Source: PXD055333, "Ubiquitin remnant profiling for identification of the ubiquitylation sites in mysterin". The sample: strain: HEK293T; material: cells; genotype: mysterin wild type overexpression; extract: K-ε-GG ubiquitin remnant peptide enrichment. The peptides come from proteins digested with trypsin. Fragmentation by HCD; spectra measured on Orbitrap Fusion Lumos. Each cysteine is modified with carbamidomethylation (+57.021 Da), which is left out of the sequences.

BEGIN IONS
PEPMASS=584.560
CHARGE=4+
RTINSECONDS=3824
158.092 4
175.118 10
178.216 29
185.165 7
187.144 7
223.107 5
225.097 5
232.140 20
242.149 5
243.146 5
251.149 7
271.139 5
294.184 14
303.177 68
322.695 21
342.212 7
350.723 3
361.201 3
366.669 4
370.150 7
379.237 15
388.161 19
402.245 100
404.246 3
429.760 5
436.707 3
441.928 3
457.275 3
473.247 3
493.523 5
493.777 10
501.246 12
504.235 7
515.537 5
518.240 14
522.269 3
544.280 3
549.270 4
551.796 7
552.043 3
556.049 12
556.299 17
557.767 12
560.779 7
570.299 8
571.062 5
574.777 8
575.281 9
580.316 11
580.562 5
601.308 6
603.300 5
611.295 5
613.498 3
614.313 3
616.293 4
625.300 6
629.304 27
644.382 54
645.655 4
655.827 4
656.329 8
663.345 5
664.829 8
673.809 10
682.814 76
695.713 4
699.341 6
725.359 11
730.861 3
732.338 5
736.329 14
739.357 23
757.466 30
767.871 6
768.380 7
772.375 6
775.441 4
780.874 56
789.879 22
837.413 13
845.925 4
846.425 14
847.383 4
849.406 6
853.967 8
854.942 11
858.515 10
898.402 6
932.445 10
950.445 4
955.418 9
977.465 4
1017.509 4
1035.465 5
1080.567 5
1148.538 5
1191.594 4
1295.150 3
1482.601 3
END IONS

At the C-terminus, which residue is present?
Arginine (R).

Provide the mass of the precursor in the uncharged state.
From (m/z − 1.00728) × 4 we get 2334.211 Da.

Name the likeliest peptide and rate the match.
YSHLQPGDHLTDITLK(+114.04)VAGR - 0.99

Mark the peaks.
y1-NH3 (158.092), y1 (175.118), a2 (223.107), int. SH (225.097), y2 (232.140), int. LQ (242.149), int. HL (251.149), y3 (303.177), y5(2+) (322.695), int. K(+114.04)V (342.212), b3-H2O (370.150), y6(2+) (379.237), b3 (388.161), y4 (402.245), y7(2+) (429.760), int. TLK(+114.04) (457.275), a4 (473.247), b4 (501.246), b9(2+) (518.240), b10(2+) (574.777), b10(2+) iso1 (575.281), a5 (601.308), b5-H2O (611.295), b11-H2O(2+) (616.293), b11(2+) (625.300), b5 (629.304), y5 (644.382), b12-H2O(2+) (673.809), b12(2+) (682.814), y18(3+) (695.713), b13(2+) (739.357), y6 (757.466), b14-H2O(2+) (780.874), b14(2+) (789.879), b15-H2O(2+) (837.413), b15(2+) (846.425), y15(2+) (853.967), y7 (858.515), b8 (898.402), b9 (1035.465), b10 (1148.538)

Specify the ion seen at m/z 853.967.
At m/z 853.967: y15(2+), corresponding to the last 15 residues (PGDHLTDITLKVAGR), charge 2+.